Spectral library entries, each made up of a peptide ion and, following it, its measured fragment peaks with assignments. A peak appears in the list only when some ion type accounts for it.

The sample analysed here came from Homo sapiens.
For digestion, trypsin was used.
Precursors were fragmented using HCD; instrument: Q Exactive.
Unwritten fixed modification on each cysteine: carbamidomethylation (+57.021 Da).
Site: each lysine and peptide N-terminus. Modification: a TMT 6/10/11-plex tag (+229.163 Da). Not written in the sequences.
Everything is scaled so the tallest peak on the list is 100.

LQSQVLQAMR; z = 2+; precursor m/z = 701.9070
101.07   6 (Imm-Q)
112.09   5 (Imm-R-NH3)
158.09   12 (y1-NH3)
175.12   50 (y1)
230.17   100 (cleaved tag)
289.13   6 (y2-NH3)
315.26   30 (a1)
343.25   40 (b1)
377.20   5 (y3)
471.31   32 (b2)
658.41   5 (a4)
686.40   22 (b4)
785.47   19 (b5)
898.56   8 (b6)
932.50   6 (y8)
1060.56   8 (y9)
Confidence in the match: 99%

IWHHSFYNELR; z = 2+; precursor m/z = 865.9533
110.07   28 (Imm-H)
136.08   8 (Imm-Y)
158.09   8 (y1-NH3)
159.09   6 (Imm-W)
175.12   36 (y1)
225.10   15 (int HS)
230.17   100 (cleaved tag)
244.09   10 (int NE)
271.18   8 (y2-NH3)
275.13   16 (int HH)
278.11   6 (int YN)
288.20   32 (y2)
315.26   42 (a1)
324.15   22 (int WH)
343.25   59 (b1)
372.17   7 (int HSF)
436.74   10 (b5-H2O++)
445.75   16 (b5++)
461.20   10 (int WHH)
501.34   9 (a2)
510.27   5 (b6-H2O++)
514.26   7 (y4-NH3)
519.28   6 (b6++)
529.33   37 (b2)
531.29   5 (y4)
535.23   5 (int HSFY)
638.40   19 (a3)
657.83   6 (b8++)
666.39   32 (b3)
694.35   6 (y5)
775.46   6 (a4)
803.45   10 (b4)
841.42   12 (y6)
928.45   31 (y7)
1048.48   7 (y8-NH3)
1065.51   38 (y8)
1202.57   23 (y9)
1388.64   19 (y10)
Confidence in the match: 99%

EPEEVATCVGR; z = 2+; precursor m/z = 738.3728
112.09   6 (Imm-R-NH3)
133.04   13 (Imm-C(cam))
158.09   10 (y1-NH3)
175.12   32 (y1)
215.11   9 (y2-NH3)
230.17   96 (cleaved tag)
232.14   10 (y2)
314.18   5 (y3-NH3)
331.22   87 (a1)
356.15   22 (int PEE)
359.21   100 (b1)
455.21   14 (int PEEV)
491.24   6 (y4)
557.31   4 (a3)
585.31   9 (b3)
592.29   7 (y5)
663.32   12 (y6)
686.36   5 (a4)
714.35   30 (b4)
762.39   17 (y7)
813.42   18 (b5)
884.46   13 (b6)
885.46   14 (b6 M+1)
891.44   14 (y8)
985.50   6 (b7)
1117.53   50 (y10)
Confidence in the match: 99%

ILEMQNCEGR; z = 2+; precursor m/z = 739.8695
104.05   4 (Imm-M)
112.09   5 (Imm-R-NH3)
133.04   8 (Imm-C(cam))
158.09   15 (y1-NH3)
175.12   22 (y1)
215.11   6 (y2-NH3)
230.17   100 (cleaved tag)
232.14   37 (y2)
243.11   4 (int QN)
243.13   7 (int LE)
260.11   5 (int MQ)
275.08   6 (int NC)
290.08   6 (int CE)
315.26   39 (a1)
343.25   45 (b1)
344.16   4 (y3-NH3)
361.18   6 (y3)
404.12   4 (int NCE)
428.34   4 (a2)
456.34   27 (b2)
504.19   5 (y4-NH3)
521.21   9 (y4)
557.39   8 (a3)
585.38   63 (b3)
618.23   10 (y5-NH3)
635.26   10 (y5)
688.43   4 (a4)
716.42   27 (b4)
730.87   5 (parent-H2O++)
731.36   9 (parent-NH3++)
746.29   4 (y6-NH3)
763.32   8 (y6)
816.49   5 (a5)
844.48   23 (b5)
877.33   4 (y7-NH3)
894.36   33 (y7)
930.53   4 (a6)
958.52   14 (b6)
1023.40   25 (y8)
1090.56   4 (a7)
1118.56   4 (b7)
1119.46   4 (y9-NH3)
1136.48   53 (y9)
1247.60   4 (b8)
Confidence in the match: 99%